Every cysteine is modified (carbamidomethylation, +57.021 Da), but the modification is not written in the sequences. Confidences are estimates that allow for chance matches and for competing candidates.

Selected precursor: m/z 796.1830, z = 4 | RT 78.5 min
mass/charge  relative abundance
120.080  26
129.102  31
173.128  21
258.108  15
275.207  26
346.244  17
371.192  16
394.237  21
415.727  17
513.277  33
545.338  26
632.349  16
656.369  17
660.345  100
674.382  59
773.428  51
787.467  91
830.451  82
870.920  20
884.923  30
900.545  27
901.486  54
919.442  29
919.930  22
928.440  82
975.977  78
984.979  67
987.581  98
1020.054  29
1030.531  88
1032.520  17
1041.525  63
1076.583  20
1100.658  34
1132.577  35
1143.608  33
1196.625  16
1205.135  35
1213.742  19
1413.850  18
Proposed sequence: GRVEAFLGAELCQEAHSIILSILEQAAKK (confident, 99%)
Formula: C140H233N39O43S | Theoretical neutral mass: 3180.6965 Da | Mass error: +2.0 ppm | Intensity explained: 97% | Cleavages seen: 18 of 28 | Observed mass: 3180.703 Da
Ion assignments: [(120.08, "F immonium"), (129.10, "y1-H2O"), (258.11, "internal-QE"), (275.21, "y2"), (346.24, "y3"), (371.19, "internal-LEQ"), (394.24, "y7++"), (415.73, "b8++"), (513.28, "b5"), (545.34, "y5"), (632.35, "a6"), (656.37, "y6-H2O"), (660.35, "b6"), (674.38, "y6"), (773.43, "b7"), (787.47, "y7"), (830.45, "b8"), (884.92, "b16++"), (900.55, "y8"), (901.49, "b9"), (919.44, "b17-H2O++"), (919.93, "b17-NH3++"), (928.44, "b17++"), (975.98, "b18-H2O++"), (984.98, "b18++"), (987.58, "y9"), (1020.05, "y18++"), (1030.53, "b10"), (1032.52, "b19-H2O++"), (1041.53, "b19++"), (1076.58, "y19++"), (1100.66, "y10"), (1132.58, "b21-H2O++"), (1143.61, "b11"), (1196.63, "y22-NH3++"), (1205.14, "y22++"), (1213.74, "y11"), (1413.85, "y13")]

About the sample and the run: Taxon: Homo sapiens. Experimental condition: clinical group: histologically normal; time: fetal; material: testis; extract: basic reversed-phase peptide fractionation; method: basic reversed-phase fractionation, LTQ Orbitrap Elite; fraction: 02. Peptides were generated by digestion with trypsin. How were the ions fragmented? By HCD.